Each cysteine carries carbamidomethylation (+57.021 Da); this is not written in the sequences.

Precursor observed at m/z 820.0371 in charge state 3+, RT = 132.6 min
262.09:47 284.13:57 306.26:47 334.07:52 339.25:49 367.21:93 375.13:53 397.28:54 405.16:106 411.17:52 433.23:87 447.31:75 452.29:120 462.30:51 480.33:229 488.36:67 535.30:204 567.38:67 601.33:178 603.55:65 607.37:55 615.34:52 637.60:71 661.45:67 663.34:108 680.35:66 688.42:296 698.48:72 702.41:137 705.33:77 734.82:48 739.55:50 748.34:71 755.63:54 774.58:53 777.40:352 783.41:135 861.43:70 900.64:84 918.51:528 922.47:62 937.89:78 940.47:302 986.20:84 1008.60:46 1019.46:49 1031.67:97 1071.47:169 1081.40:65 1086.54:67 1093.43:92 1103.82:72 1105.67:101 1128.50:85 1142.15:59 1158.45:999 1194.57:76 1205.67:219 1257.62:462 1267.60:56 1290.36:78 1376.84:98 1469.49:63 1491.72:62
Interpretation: TLCIPFEQPEDPAEGHGCICK (confidence 90%)
Theoretical neutral mass: 2457.0763 Da | Precursor error: +5.4 ppm | Share of listed intensity explained: 9% | Backbone bonds with an ion: 7 of 20 | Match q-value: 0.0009 | Observed mass: 2457.089 Da
Fragment assignments: {"1031.67": "y9", "1128.50": "y10", "1469.49": "y13", "986.20": "y17(2+)", "375.13": "b3", "488.36": "b4", "861.43": "b7", "1086.54": "b9", "567.38": "b5-H2O", "705.33": "b12-H2O(2+)"}

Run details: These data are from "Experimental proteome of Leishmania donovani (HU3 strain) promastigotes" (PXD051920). Species sampled: Leishmania donovani. The sample: strain: HU3; material: promastigote cells; time: mid-logarithmic growth phase; medium: RPMI with 10% fetal bovine serum and hemin. The digesting enzyme was trypsin. For these measurements the instrument was LTQ Orbitrap Velos. Fragment m/z values are accurate only to about 0.5.